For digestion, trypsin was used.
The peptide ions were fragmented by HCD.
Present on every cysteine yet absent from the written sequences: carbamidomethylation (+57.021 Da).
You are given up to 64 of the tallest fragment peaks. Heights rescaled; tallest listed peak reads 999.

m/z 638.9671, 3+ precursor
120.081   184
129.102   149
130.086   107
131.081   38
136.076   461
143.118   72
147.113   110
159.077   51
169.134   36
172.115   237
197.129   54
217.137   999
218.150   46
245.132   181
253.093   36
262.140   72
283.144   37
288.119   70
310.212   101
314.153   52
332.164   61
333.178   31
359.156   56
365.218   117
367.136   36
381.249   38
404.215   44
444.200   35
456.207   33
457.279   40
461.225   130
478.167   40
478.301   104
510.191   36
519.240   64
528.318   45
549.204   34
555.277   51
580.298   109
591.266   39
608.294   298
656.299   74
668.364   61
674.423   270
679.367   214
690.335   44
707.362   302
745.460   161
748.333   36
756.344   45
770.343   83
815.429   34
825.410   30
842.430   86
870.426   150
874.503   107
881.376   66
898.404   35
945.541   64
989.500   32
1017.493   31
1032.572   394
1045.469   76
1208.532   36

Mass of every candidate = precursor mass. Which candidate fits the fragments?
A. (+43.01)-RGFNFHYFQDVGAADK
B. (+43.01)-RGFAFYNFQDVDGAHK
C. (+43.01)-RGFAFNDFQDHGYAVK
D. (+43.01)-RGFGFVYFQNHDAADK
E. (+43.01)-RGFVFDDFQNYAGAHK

D, that is, (+43.01)-RGFGFVYFQNHDAADK. Count the b and y ions that match: 5 for A, 2 for B, 2 for C, 16 for D and 2 for E.

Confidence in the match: almost certain, 99%
Labelled peaks: 120.08 = imm. F, 129.10 = y1-H2O+, 130.09 = y1-NH3+, 136.08 = imm. Y, 147.11 = y1+, 262.14 = y2+, 333.18 = y3+, 367.14 = int. NHD, 404.22 = y4+, 444.20 = b4-NH3+, 461.23 = b4+, 519.24 = y5+, 580.30 = a5+, 591.27 = b5-NH3+, 608.29 = b5+, 656.30 = y6+, 679.37 = a6+, 690.34 = b6-NH3+, 707.36 = b6+, 756.34 = b12++, 770.34 = y7+, 842.43 = a7+, 870.43 = b7+, 881.38 = y8-NH3+, 898.40 = y8+, 989.50 = a8+, 1017.49 = b8+, 1045.47 = y9+, 1208.53 = y10+
Probably mixed in: MISAEAPVLFAK (2+, m/z 638.85): 218.15 = y2+, 245.13 = b2+, 332.16 = b3+, 365.22 = y3+, 478.30 = y4+, 674.42 = y6+, 745.46 = y7+, 874.50 = y8+, 945.54 = y9+, 1032.57 = y10+